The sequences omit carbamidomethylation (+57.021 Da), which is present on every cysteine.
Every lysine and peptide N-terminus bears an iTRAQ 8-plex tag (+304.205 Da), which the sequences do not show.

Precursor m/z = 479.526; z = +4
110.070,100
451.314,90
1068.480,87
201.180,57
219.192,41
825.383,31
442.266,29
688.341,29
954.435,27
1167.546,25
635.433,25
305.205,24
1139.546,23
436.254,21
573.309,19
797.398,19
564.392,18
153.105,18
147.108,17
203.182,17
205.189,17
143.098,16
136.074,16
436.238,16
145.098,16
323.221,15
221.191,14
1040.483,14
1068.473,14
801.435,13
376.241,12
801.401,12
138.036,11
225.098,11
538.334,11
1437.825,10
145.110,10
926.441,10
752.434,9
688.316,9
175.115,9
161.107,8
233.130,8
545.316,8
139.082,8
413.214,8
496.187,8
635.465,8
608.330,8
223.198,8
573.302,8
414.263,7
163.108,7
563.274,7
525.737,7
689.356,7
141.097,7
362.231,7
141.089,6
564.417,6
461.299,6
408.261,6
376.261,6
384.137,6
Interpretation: HMDHENVIALK [almost certain, 99%]
Modified residues: only the fixed ones
Elemental formula: C70[13C]14H139N23[15N]2O23S
Theoretical neutral mass: 1914.0607 Da
Matched intensity: 49%
Backbone bonds with an ion: 10 of 10
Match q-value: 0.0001
Observed mass: 1914.075 Da
Identified fragments: 110.070 is Imm-H, 451.314 is y1, 1068.480 is b6, 825.383 is b4, 442.266 is b1, 688.341 is b3, 954.435 is b5, 1167.546 is b7, 635.433 is y3, 1139.546 is a7, 573.309 is b2, 797.398 is a4, 564.392 is y2, 1040.483 is a6, 926.441 is a5, 545.316 is a2, 525.737 is b6-H2O^2+

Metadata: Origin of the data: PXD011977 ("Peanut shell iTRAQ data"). Sample origin: Arachis hypogaea. Experimental condition: run type: fraction series; material: shell; extract: high-pH reversed-phase peptide fraction; itraq channels: mixed treatment conditions. Proteins were digested with trypsin. The data come from TripleTOF 5600.